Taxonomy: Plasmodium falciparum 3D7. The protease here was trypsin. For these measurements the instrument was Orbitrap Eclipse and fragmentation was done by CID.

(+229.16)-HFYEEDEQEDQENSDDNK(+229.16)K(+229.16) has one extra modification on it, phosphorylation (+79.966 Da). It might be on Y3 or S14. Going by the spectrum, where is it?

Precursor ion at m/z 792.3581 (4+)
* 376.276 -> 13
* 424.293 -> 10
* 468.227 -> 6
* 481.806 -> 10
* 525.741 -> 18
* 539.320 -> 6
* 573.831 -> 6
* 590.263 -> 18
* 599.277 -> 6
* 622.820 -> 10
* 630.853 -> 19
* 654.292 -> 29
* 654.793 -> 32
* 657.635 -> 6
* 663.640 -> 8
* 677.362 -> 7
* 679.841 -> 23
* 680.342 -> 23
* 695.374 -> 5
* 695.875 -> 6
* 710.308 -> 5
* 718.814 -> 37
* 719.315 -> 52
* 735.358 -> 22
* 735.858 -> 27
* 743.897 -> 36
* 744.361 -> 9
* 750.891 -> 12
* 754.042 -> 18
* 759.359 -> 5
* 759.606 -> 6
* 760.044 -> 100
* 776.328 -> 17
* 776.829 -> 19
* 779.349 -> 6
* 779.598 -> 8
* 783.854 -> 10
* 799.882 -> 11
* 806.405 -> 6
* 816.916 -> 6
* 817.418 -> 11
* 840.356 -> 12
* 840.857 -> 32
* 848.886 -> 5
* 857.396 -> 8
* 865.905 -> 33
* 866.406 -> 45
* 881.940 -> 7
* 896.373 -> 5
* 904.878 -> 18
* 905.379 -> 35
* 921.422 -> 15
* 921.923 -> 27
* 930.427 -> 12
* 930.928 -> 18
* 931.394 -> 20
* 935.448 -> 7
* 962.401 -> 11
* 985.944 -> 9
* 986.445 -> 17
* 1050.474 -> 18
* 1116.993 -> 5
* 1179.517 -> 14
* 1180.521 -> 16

The location is S14: (+229.16)-HFYEEDEQEDQENS(+79.97)DDNK(+229.16)K(+229.16). Compatible with b8(2+) at 654.292, b9(2+) at 718.814 and y10(2+) at 865.905: S14. Not compatible: Y3.

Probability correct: 99%
Peaks accounted for: y1 376.28 | y3(2+) 424.29 | b5(2+) 468.23 | y4(2+) 481.81 | b6(2+) 525.74 | y5(2+) 539.32 | y6-98(2+) 573.83 | b7(2+) 590.26 | y6(2+) 622.82 | y7-98(2+) 630.85 | b8(2+) 654.29 | b8(2+) isotope 654.79 | b3 677.36 | y7(2+) 679.84 | y7(2+) isotope 680.34 | y8-98(2+) 695.37 | y8-98(2+) isotope 695.88 | b9(2+) 718.81 | b9(2+) isotope 719.32 | y8-18(2+) 735.36 | y8-18(2+) isotope 735.86 | y8(2+) 744.36 | b10(2+) 776.33 | b10(2+) isotope 776.83 | y9-17(2+) 799.88 | b4 806.41 | y10-98(2+) 816.92 | y10-98(2+) isotope 817.42 | b11(2+) 840.36 | y10-17(2+) 857.40 | y10(2+) 865.91 | y10(2+) isotope 866.41 | b12-17(2+) 896.37 | b12(2+) 904.88 | b12(2+) isotope 905.38 | y11-18(2+) 921.42 | y11-18(2+) isotope 921.92 | y11(2+) 930.43 | y11(2+) isotope 930.93 | b5 935.45 | y12-17(2+) 985.94 | y12-17(2+) isotope 986.45 | b6 1050.47 | b7 1179.52 | b7 isotope 1180.52